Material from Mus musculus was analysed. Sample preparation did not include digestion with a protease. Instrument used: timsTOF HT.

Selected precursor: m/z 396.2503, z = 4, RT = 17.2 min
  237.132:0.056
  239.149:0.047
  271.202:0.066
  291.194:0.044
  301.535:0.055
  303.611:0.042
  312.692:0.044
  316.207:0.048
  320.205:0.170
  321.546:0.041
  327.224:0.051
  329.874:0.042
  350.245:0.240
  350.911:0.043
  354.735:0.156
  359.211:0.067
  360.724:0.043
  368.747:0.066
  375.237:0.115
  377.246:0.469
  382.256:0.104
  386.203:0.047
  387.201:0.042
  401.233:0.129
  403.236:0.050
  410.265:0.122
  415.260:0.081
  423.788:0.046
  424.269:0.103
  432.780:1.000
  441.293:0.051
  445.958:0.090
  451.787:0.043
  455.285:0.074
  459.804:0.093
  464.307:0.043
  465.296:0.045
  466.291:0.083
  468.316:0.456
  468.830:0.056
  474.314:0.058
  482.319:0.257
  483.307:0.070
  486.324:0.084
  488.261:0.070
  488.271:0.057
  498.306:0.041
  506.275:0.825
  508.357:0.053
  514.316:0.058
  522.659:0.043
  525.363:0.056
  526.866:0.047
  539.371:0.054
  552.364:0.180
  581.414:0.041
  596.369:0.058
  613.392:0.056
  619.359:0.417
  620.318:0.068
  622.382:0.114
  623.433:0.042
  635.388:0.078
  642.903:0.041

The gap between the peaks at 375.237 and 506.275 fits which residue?
The observed gap, 131.038, agrees with the residue mass of methionine (M), 131.040.

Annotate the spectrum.
432.78 b8 2+; 506.28 y4; 619.36 y5; 482.32 b9 2+; 320.21 b6 2+; 401.23 LMR internal; 375.24 y3; 622.38 b6-NH3; 382.26 RPK internal; 424.27 b8-NH3 2+; 635.39 y11 2+; 455.29 b12 3+; 483.31 b5; 488.26 y4-H2O; 514.32 LMRL internal; 465.30 b5-H2O

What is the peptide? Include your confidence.
GVRAVRPKVLMRLS
Match probability: 0.99

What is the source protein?
Large ribosomal subunit protein eL34 (Rpl34, Q9D1R9), residues 55 to 68.

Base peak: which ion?
m/z 432.780 is assigned as b8 2+, that is, the first 8 residues (GVRAVRPK), charge 2+.

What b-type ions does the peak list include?
b5, b6, b8, b9 and b12.

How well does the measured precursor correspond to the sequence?
Error in ppm: +3.8 (calculated m/z 396.2488).